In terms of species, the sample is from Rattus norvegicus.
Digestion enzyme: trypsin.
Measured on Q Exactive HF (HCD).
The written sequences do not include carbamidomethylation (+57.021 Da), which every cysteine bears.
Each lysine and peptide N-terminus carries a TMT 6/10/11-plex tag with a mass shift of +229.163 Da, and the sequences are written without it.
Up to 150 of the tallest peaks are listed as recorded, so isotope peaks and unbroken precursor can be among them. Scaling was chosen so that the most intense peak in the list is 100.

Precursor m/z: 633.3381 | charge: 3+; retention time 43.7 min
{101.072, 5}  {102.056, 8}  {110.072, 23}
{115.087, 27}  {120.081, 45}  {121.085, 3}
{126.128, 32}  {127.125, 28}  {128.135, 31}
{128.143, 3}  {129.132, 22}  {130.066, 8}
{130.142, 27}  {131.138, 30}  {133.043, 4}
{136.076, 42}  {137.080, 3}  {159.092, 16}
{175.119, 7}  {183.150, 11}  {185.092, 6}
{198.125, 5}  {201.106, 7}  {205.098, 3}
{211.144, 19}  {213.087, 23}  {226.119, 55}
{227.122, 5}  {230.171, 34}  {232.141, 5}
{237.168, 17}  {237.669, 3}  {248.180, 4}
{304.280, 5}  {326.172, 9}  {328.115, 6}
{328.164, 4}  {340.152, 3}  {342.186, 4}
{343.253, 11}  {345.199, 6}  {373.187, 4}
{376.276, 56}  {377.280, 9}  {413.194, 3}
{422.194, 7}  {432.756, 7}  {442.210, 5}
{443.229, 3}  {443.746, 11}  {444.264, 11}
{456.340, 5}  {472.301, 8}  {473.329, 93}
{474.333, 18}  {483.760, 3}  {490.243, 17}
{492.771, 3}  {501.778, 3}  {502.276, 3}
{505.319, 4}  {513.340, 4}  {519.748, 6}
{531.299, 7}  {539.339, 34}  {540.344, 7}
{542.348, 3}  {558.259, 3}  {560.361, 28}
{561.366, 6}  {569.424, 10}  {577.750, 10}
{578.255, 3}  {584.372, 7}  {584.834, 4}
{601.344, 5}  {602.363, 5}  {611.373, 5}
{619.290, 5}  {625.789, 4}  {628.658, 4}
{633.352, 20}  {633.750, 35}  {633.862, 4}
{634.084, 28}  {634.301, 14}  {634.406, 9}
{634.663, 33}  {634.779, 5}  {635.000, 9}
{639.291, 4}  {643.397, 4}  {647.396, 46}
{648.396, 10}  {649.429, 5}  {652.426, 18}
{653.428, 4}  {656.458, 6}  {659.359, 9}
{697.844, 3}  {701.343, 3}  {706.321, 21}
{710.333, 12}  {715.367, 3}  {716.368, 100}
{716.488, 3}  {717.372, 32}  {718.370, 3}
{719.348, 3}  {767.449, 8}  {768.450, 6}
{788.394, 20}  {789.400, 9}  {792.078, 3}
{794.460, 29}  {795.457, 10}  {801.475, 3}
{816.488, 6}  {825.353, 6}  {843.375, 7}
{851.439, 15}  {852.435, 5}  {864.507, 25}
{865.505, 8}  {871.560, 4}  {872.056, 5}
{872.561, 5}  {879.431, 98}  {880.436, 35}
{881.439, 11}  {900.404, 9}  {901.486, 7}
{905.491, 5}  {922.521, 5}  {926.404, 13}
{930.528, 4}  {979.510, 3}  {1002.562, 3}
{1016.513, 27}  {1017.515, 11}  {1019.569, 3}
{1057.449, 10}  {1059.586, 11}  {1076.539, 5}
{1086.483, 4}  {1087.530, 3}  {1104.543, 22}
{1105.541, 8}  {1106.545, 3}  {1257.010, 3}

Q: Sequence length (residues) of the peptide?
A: Peptide length = 12 residues.

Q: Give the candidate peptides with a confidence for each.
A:
#1 LEEDYPQFSSPK: very high

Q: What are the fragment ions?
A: 716.368 is b4, 879.431 is b5, 473.329 is y2, 376.276 is y1, 226.119 is int. PQ, 647.396 is y4, 120.081 is immonium F, 136.076 is immonium Y, 880.436 is b5 M+1, 230.171 is tag ion, 717.372 is b4 M+1, 126.128 is tag reporter, 128.135 is tag reporter, 131.138 is tag reporter, 794.460 is y5, 560.361 is y3, 127.125 is tag reporter, 130.142 is tag reporter, 1104.543 is b7, 129.132 is tag reporter, 474.333 is y2 M+1, 237.168 is y2++, 851.439 is a5, 343.253 is b1, 881.439 is b5 M+2, 648.396 is y4 M+1, 795.457 is y5 M+1, 377.280 is y1 M+1, 1105.541 is b7 M+1, 472.301 is b2, 102.056 is immonium E, 561.366 is y3 M+1, 185.092 is int. SP, 852.435 is a5 M+1, 905.491 is y6-NH3, 101.072 is immonium Q, 198.125 is int. PQ-CO, 601.344 is b3, 227.122 is int. PQ M+1, 922.521 is y6, 373.187 is int. PQF, 542.348 is y3-H2O, 1106.545 is b7 M+2, 137.080 is immonium Y M+1, 1019.569 is y7, 718.370 is b4 M+2, 502.276 is y7-NH3++ M+1, 501.778 is y7-NH3++, 237.669 is y2++ M+1, 121.085 is immonium F M+1

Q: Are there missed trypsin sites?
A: No missed cleavages.

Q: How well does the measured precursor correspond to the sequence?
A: From the calculated m/z, 633.3364, an error of +2.6 ppm follows.

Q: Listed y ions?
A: y1, y2, y3, y4, y5, y6 and y7.